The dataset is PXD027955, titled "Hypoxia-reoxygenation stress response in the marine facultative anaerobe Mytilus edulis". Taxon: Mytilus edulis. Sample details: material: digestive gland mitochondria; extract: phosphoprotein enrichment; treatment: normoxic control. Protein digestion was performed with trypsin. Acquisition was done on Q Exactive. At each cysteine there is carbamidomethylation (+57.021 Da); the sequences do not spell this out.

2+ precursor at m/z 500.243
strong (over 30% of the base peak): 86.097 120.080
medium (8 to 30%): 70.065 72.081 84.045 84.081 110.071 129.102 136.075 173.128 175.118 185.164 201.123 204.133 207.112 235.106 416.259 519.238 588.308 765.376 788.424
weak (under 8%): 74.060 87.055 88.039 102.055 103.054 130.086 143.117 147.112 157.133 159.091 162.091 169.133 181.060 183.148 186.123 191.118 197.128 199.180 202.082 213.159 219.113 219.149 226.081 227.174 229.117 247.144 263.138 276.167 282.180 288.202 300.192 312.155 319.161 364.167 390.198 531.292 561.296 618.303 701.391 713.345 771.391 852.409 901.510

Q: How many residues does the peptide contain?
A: Number of residues: 9.

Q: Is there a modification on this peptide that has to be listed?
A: Modifications to report: none.

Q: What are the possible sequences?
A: FSFVEADGK - very high, 99%

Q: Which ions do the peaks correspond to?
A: immonium V (72.081), immonium E-H2O (84.045), immonium K-NH3 (84.081), immonium D (88.039), immonium E (102.055), immonium F (120.080), y1-H2O (129.102), y1-NH3 (130.086), y1 (147.112), y2-H2O (186.123), y2 (204.133), a2 (207.112), b2 (235.106), y3 (319.161), b3-H2O (364.167), y4 (390.198), y5 (519.238), y6 (618.303), y7 (765.376), y8 (852.409)
Apparently also in the isolation window: VLSIGDGIAR, 2+, precursor 500.79. Ions: y1 (175.118), b2 (213.159), b3 (300.192), y4 (416.259), y6 (588.308), y7 (701.391), y8 (788.424), y9 (901.510)